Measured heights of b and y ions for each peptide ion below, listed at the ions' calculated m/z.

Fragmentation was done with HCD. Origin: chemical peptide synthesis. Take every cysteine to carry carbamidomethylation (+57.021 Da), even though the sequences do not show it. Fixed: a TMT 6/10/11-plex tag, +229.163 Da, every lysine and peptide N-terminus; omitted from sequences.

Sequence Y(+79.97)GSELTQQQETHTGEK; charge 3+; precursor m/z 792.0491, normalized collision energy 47
376.276	46	y_1
400.727	4	y_5 2+
473.200	29	b_1
505.318	12	y_2
530.221	17	b_2
562.340	60	y_3
617.253	28	b_3
663.387	58	y_4
746.296	100	b_4
800.446	11	y_5
859.380	43	b_5
901.494	6	y_6
960.428	6	b_6
1088.486	8	b_7

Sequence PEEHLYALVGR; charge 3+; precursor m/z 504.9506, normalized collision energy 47
175.119	29	y_1
232.140	11	y_2
327.223	1	b_1
331.209	12	y_3
361.687	36	b_4 2+
418.229	3	b_5 2+
444.293	13	y_4
456.266	66	b_2
515.330	27	y_5
585.308	100	b_3
678.393	25	y_6
722.367	15	b_4
791.477	6	y_7

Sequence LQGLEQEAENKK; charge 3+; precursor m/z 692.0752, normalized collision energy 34
343.254	83	b_1
367.270	10	y_2 2+
376.276	44	y_1
424.292	75	y_3 2+
471.313	54	b_2
488.813	23	y_4 2+
524.332	100	y_5 2+
528.334	27	b_3
588.853	18	y_6 2+
641.418	34	b_4
652.882	54	y_7 2+
717.404	31	y_8 2+
733.534	9	y_2
770.461	47	b_5
773.946	18	y_9 2+
802.456	69	y_10 2+
847.577	14	y_3
849.975	21	b_11 2+
866.486	57	y_11 2+
898.520	17	b_6
976.619	12	y_4
1027.562	22	b_7
1047.656	11	y_5
1098.599	9	b_8
1176.699	5	y_6
1227.642	12	b_9
1304.757	5	y_7

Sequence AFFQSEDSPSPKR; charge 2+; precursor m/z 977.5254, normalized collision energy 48
175.119	28	y_1
301.207	100	b_1
448.276	43	b_2
532.377	2	y_2
595.344	11	b_3
629.430	5	y_3
716.462	2	y_4
723.403	6	b_4
810.435	1	b_5
813.514	4	y_5
900.546	12	y_6
1054.504	3	b_7

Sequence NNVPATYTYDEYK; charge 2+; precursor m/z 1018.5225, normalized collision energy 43
344.213	43	b_1
376.276	21	y_1
458.256	100	b_2
539.339	16	y_2
557.324	28	b_3
654.377	2	b_4
668.382	14	y_3
725.414	4	b_5
783.409	5	y_4
826.462	2	b_6
946.472	4	y_5
1047.520	4	y_6
1210.583	2	y_7
1311.631	1	y_8
1479.720	3	y_10

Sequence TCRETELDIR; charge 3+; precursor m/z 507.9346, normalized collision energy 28
175.119	4	y_1
288.203	100	y_2
324.178	1	b_3 2+
503.745	3	b_6 2+
617.800	84	b_8 2+

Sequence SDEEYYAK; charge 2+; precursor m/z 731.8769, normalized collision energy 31
317.202	25	b_1
376.276	67	y_1
432.229	100	b_2
447.313	50	y_2
561.272	40	b_3
610.376	44	y_3
690.314	63	b_4
773.440	50	y_4
853.378	53	b_5
902.482	34	y_5
1016.441	49	b_6
1031.525	69	y_6
1087.478	41	b_7
1146.552	26	y_7

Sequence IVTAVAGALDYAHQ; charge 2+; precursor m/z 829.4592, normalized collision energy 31
147.076	18	y_1
284.135	100	y_2
343.254	30	b_1
355.172	26	y_3
442.323	23	b_2
518.236	20	y_4
543.370	13	b_3
614.407	27	b_4
633.263	8	y_5
713.476	47	b_5
746.347	5	y_6
756.425	51	b_13 2+
784.513	34	b_6
841.534	15	b_7
874.405	6	y_8
912.572	27	b_8
945.442	7	y_9
1025.656	12	b_9
1044.511	3	y_10
1140.683	43	b_10
1216.596	7	y_12
1303.746	22	b_11
1315.664	9	y_13
1374.783	43	b_12

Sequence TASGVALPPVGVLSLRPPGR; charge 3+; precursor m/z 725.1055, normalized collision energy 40
175.119	11	y_1
329.193	2	y_3
331.218	11	b_1
348.219	1	y_6 2+
391.735	2	y_7 2+
402.255	8	b_2
426.246	27	y_4
448.277	2	y_8 2+
489.287	7	b_3
497.811	1	y_9 2+
526.322	3	y_10 2+
546.308	28	b_4
582.347	2	y_5
624.383	14	y_12 2+
645.377	52	b_5
672.909	42	y_13 2+
695.431	1	y_6
716.414	100	b_6
729.451	4	y_14 2+
764.970	3	y_15 2+
782.463	4	y_7
814.504	1	y_16 2+
829.498	45	b_7
843.015	2	y_17 2+
874.535	3	b_16 2+
886.531	3	y_18 2+
895.547	12	y_8
922.049	4	y_19 2+
994.616	5	y_9
1000.099	3	b_19 2+
1051.637	6	y_10
1150.705	2	y_11
1247.758	11	y_12
1344.811	13	y_13

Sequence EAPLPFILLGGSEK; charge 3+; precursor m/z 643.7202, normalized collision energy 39
359.213	5	b_1
376.276	25	y_1
410.242	1	y_6 2+
430.250	12	b_2
505.318	10	y_2
527.303	4	b_3
592.350	14	y_3
640.387	100	b_4
649.372	30	y_4
706.393	90	y_5
819.477	20	y_6
884.508	77	b_6
932.561	6	y_7
997.592	20	b_7
1110.676	4	b_8

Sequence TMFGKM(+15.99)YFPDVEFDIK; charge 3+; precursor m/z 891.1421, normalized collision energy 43
331.218	47	b_1
376.276	89	y_1
462.258	32	b_2
489.360	100	y_2
512.307	35	b_5 2+
585.824	5	b_6 2+
604.387	22	y_3
609.327	17	b_3
666.348	13	b_4
667.356	5	b_7 2+
740.890	2	b_8 2+
751.455	20	y_4
846.930	2	b_10 2+
880.498	8	y_5
979.566	12	y_6
1023.606	6	b_5
1034.520	2	b_13 2+
1094.593	4	y_7
1148.575	1	b_15 2+
1191.646	11	y_8
1338.714	2	y_9

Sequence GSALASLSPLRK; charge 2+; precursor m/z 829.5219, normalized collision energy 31
287.192	18	b_1
374.224	22	b_2
376.276	100	y_1
445.261	46	b_3
558.345	65	b_4
629.382	50	b_5
641.888	46	b_11 2+
686.430	8	y_11 2+
716.414	40	b_6
742.514	32	y_4
916.530	38	b_8
942.630	27	y_6
1029.662	52	y_7
1100.699	71	y_8
1213.783	27	y_9
1282.768	37	b_11
1284.820	24	y_10
1371.852	13	y_11

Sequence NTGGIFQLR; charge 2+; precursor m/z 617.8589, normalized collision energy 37
175.119	58	y_1
288.203	8	y_2
344.213	24	b_1
416.262	4	y_3
445.261	9	b_2
446.256	2	y_8 2+
502.282	8	b_3
559.304	66	b_4
563.330	7	y_4
672.388	100	b_5
676.414	3	y_5
733.436	6	y_6
790.457	25	y_7
819.456	49	b_6
891.505	25	y_8
947.515	37	b_7

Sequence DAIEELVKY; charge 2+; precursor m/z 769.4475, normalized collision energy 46
345.197	100	b_1
416.234	86	b_2
529.318	43	b_3
539.339	21	y_2
638.407	8	y_3
658.361	59	b_4
751.492	4	y_4
787.404	65	b_5
880.534	2	y_5
900.488	16	b_6
999.556	3	b_7
1009.577	1	y_6